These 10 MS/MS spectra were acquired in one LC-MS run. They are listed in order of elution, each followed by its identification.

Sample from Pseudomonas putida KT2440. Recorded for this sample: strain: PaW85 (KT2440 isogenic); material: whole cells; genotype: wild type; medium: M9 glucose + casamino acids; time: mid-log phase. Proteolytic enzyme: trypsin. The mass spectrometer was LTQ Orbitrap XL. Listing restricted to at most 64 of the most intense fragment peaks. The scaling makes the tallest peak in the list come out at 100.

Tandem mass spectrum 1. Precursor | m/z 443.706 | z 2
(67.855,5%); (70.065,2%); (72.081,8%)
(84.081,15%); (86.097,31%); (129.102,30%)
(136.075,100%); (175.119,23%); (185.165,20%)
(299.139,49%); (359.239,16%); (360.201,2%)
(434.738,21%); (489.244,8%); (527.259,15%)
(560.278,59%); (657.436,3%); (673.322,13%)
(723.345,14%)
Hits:
* YYAEQGR | firm
Modifications: none
Matched peaks:
ion	m/z
imm Y	136.075
y1+	175.119
a2+	299.139
y3+	360.201
y4+	489.244
y5+	560.278
y6+	723.345

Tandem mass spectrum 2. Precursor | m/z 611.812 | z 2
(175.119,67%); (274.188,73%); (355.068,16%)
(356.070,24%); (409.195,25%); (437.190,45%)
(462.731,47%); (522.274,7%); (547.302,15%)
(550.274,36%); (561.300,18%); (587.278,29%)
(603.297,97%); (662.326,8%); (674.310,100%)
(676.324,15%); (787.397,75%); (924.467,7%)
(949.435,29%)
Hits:
* RFKDDASEVR | good
Modifications: none
Matched peaks:
ion	m/z
y1+	175.119
y2+	274.188
b4+	547.302
y5+	561.300
prec-NH3++	603.297
b5+	662.326
y6+	676.324
b8+	949.435

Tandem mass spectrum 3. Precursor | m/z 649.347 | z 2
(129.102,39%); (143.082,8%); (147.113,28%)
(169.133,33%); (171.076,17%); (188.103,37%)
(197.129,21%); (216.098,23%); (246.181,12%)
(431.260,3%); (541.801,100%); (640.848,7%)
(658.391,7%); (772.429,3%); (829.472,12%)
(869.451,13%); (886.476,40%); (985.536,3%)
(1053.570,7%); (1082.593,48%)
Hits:
* NTPVNNGGIGQVK | firm
Modifications: none
Matched peaks:
ion	m/z
y1-H2O+	129.102
y1+	147.113
int PV-CO	169.133
a2+	188.103
int PV	197.129
b2+	216.098
y2+	246.181
y4+	431.260
y11++	541.801
y7+	658.391
y8+	772.429
y9-NH3+	869.451
y9+	886.476
y10+	985.536
y11+	1082.593

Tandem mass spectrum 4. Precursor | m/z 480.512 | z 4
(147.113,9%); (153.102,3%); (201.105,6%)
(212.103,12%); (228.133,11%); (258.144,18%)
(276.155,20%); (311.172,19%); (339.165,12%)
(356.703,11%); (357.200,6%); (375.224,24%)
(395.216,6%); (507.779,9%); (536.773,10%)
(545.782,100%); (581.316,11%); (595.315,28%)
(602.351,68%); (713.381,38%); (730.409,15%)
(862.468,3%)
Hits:
* RHTKPNPMAGVQGGIVEK | good
Modifications: none
Matched peaks:
ion	m/z
y1+	147.113
int PN	212.103
int VQ	228.133
y2-H2O+	258.144
y2+	276.155
y7-H2O++	356.703
y3+	375.224
b3+	395.216
b10-H2O++	536.773
b10++	545.782
b11++	595.315
y6+	602.351
y7-NH3+	713.381
y7+	730.409

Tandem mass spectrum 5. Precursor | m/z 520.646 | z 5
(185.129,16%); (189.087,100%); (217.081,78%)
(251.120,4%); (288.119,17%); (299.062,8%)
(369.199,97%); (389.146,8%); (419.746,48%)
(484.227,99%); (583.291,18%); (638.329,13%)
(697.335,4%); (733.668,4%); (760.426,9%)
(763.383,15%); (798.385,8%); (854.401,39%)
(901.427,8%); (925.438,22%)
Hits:
* SEALTIHHDQAGHQFETNVDGHR | good
Modifications: none
Matched peaks:
ion	m/z
int AL	185.129
a2+	189.087
b2+	217.081
b3+	288.119
y3+	369.199
y4+	484.227
y5+	583.291
y6+	697.335
y19+++	733.668
y7+	798.385
b16++	901.427

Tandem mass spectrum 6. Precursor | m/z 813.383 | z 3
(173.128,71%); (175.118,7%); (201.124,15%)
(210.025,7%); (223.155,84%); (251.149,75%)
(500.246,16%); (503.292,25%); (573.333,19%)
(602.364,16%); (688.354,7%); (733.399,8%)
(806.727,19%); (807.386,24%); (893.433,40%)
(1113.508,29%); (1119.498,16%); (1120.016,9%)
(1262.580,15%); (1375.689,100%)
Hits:
* TVDGLKTGHTDEAGYC[Carbamidomethyl]MVASAVR | good
Modifications: carbamidomethylation on C16
Matched peaks:
ion	m/z
a2+	173.128
y1+	175.118
b2+	201.124
y5+	503.292
y6+	602.364
y7+	733.399
prec-H2O+++	807.386
y8+	893.433
y10+	1113.508
y21++	1119.498

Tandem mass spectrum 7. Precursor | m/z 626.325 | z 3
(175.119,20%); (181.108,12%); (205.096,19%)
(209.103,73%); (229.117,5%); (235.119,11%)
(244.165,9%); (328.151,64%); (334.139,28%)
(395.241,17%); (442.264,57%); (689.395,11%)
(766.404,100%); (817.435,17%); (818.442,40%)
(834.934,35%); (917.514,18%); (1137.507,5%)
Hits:
* HAHPTQGMLDMLTIRR | good
Modifications: none
Matched peaks:
ion	m/z
y1+	175.119
a2+	181.108
b2+	209.103
int LD	229.117
int HP	235.119
b3-H2O+	328.151
y6++	395.241
y13++	766.404
y14++	834.934

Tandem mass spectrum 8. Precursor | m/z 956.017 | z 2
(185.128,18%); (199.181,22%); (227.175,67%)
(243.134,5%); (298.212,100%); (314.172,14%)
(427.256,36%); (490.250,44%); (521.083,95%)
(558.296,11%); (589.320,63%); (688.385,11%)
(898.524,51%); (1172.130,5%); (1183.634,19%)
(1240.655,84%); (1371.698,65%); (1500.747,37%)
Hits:
* ILALEMGGNNPLVVDEVK | firm
Modifications: none
Matched peaks:
ion	m/z
int LA	185.128
a2+	199.181
b2+	227.175
int LE	243.134
b3+	298.212
int ALE	314.172
int LALE	427.256
y4+	490.250
y5+	589.320
y6+	688.385
y8+	898.524
y11+	1183.634
y12+	1240.655
y13+	1371.698
y14+	1500.747

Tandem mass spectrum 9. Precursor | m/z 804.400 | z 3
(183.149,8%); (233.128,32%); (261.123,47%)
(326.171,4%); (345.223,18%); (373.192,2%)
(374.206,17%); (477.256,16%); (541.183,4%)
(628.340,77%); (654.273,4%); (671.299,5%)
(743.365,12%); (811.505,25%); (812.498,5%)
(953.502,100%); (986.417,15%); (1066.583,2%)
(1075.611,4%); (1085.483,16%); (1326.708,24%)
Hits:
* QQDGELWEVPYLPIDPADIGR | good
Modifications: none
Matched peaks:
ion	m/z
int PY-CO	233.128
int PY	261.123
int EVP	326.171
y3+	345.223
int PYL	374.206
y9++	477.256
b5-NH3+	541.183
y6+	628.340
b6-NH3+	654.273
b6+	671.299
y7+	743.365
y9+	953.502
b8+	986.417
y10+	1066.583
b9+	1085.483
y12+	1326.708

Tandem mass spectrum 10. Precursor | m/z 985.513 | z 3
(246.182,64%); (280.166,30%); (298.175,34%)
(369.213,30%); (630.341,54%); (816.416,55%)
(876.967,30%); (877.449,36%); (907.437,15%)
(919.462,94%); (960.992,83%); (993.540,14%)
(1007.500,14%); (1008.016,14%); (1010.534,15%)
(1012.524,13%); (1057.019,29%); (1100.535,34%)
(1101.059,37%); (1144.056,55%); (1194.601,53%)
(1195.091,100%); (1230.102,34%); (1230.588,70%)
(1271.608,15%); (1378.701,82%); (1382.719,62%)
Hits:
* VVPSLATSWTVSADGLVYDFTLRDDVK | good
Modifications: none
Matched peaks:
ion	m/z
y2+	246.182
int PSL-H2O	280.166
int PSL	298.175
int PSLA	369.213
y16++	907.437
y25+++	919.462
y8+	993.540
y18++	1007.500
y19++	1100.535
y20++	1144.056
y21++	1194.601
y22++	1230.102
y10+	1271.608
y25++	1378.701